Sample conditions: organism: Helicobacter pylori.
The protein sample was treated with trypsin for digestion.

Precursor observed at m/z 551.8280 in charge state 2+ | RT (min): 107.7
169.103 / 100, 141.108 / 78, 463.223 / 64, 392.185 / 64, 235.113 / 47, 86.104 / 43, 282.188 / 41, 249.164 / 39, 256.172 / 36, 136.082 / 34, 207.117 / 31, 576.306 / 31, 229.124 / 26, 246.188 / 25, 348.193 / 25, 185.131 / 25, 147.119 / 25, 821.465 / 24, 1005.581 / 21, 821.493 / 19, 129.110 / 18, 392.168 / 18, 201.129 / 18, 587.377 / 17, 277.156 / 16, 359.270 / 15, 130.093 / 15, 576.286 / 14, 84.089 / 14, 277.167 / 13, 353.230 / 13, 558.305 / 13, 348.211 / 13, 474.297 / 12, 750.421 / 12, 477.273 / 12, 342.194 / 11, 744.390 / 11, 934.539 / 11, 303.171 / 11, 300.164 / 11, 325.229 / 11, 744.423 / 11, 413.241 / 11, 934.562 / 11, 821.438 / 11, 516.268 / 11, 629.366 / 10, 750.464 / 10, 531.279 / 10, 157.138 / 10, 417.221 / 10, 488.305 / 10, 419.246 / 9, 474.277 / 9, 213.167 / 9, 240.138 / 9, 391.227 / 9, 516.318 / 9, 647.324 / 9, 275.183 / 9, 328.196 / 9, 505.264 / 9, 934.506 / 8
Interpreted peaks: 169.103 b2 | 246.188 y2 | 282.188 b3 | 325.229 a4 | 348.193 int(LAY) | 353.230 b4 | 359.270 y3 | 392.185 int(YLD) | 463.223 int(AYLD) | 474.297 y4 | 505.264 int(YLDI) | 516.268 b5 | 587.377 y5 | 629.366 b6 | 744.390 b7 | 750.421 y6 | 821.465 y7 | 934.562 y8 | 1005.581 y9
Peptide: PALAYLDIVK
Reliability: 0.99
Elemental formula: C53H87N11O14
Precursor mass error: -1.8 ppm
Share of listed intensity explained: 38%
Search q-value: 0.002
Protein: Delta-aminolevulinic acid dehydratase (hemB, P56074)
Residues: 247-256
Protein's organism: Helicobacter pylori